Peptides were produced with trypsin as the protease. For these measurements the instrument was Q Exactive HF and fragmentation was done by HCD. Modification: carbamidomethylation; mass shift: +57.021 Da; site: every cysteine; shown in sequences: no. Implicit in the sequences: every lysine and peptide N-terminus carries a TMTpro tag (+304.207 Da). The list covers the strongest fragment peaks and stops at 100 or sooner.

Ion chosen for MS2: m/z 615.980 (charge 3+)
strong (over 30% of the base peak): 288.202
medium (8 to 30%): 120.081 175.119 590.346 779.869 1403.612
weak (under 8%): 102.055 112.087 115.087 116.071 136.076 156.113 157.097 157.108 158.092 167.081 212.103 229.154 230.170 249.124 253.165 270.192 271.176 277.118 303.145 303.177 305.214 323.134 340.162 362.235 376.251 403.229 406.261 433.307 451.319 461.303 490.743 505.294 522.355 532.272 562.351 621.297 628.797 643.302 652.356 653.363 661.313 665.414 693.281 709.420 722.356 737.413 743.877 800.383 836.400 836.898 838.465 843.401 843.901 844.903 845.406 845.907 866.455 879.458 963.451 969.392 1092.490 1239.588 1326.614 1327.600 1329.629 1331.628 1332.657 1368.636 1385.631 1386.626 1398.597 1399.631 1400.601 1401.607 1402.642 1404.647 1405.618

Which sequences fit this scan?
GVEFEYREEDLR
Match probability: 99%

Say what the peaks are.
Imm-E at 102.055, Imm-R-NH3 at 112.087, Imm-F at 120.081, Imm-Y at 136.076, y1-H2O at 157.108, y1-NH3 at 158.092, y1 at 175.119, int EF-CO at 249.124, y2-H2O at 270.192, y2-NH3 at 271.176, int EF at 277.118, y2 at 288.202, intact tag at 305.214, b1 at 362.235, y3 at 403.229, a2 at 433.307, b2 at 461.303, y7(2+) at 490.743, y4 at 532.272, a3 at 562.351, b3 at 590.346, y9(2+) at 628.797, y5-H2O at 643.302, y5 at 661.313, a4 at 709.420, b9(2+) at 722.356, b4 at 737.413, b10(2+) at 779.869, y6-NH3 at 800.383, a5 at 838.465, b5 at 866.455, y7-NH3 at 963.451, y8-NH3 at 1092.490, y10 at 1385.631, y10 13C at 1386.626

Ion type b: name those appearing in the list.
b1, b2, b3, b4, b5, b9 and b10.